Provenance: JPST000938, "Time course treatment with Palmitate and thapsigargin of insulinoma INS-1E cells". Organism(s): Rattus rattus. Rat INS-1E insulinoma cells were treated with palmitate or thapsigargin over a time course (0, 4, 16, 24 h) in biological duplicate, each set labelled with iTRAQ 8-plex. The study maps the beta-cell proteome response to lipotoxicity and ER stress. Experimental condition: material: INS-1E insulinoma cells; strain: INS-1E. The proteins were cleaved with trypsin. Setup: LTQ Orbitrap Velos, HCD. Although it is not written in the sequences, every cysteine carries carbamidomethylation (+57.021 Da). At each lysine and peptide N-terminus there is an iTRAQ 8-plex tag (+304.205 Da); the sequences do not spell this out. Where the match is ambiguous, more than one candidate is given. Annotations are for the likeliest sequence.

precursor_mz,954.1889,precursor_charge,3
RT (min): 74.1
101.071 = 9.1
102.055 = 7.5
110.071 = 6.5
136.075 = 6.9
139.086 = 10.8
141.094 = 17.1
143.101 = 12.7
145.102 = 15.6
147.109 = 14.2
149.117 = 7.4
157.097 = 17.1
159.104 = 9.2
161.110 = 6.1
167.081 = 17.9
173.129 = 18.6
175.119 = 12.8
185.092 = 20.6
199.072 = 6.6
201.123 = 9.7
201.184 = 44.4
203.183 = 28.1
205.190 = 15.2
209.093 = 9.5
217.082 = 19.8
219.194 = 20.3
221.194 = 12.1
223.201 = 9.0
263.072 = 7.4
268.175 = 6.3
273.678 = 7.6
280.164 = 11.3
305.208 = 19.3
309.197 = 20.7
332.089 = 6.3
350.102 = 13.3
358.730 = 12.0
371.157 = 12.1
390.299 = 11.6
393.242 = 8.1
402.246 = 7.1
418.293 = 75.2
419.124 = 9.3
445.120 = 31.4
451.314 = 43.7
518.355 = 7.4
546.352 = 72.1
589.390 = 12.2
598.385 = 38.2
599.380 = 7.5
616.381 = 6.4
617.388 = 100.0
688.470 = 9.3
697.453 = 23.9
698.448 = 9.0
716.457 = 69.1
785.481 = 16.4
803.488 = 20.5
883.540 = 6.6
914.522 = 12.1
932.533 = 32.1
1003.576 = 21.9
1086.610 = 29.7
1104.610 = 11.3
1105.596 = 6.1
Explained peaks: 101.07 -> immonium Q, 102.06 -> immonium E, 157.10 -> internal PS-CO, 167.08 -> internal PS-H2O, 173.13 -> internal TV-CO, 185.09 -> internal PS, 199.07 -> internal SE-H2O, 201.12 -> internal TV, 217.08 -> internal SE, 263.07 -> internal M(ox)D, 305.21 -> whole tag, 332.09 -> internal SM(ox)D-H2O, 350.10 -> internal SM(ox)D, 390.30 -> a1, 418.29 -> b1, 451.31 -> y1, 518.36 -> a2, 546.35 -> b2, 589.39 -> a3, 598.39 -> y2, 599.38 -> b3-H2O, 617.39 -> b3, 688.47 -> a4, 697.45 -> y3, 698.45 -> b4-H2O, 716.46 -> b4, 785.48 -> b5-H2O, 803.49 -> b5, 883.54 -> y5, 914.52 -> b6-H2O, 932.53 -> b6, 1003.58 -> b7, 1086.61 -> b8-H2O, 1104.61 -> b8, 1105.60 -> b8 iso1
Call: LQAVSEATVQPSLSM(ox)DSVVFK (almost certain)
Chemical formula: C112[13C]14H210N30[15N]2O40S
Calculated mass: 2859.5513 Da
Error: -2.3 ppm
Matched intensity: 67%
Measured neutral mass: 2859.545 Da
Stretches of unproven order: V9-D16, S17-V18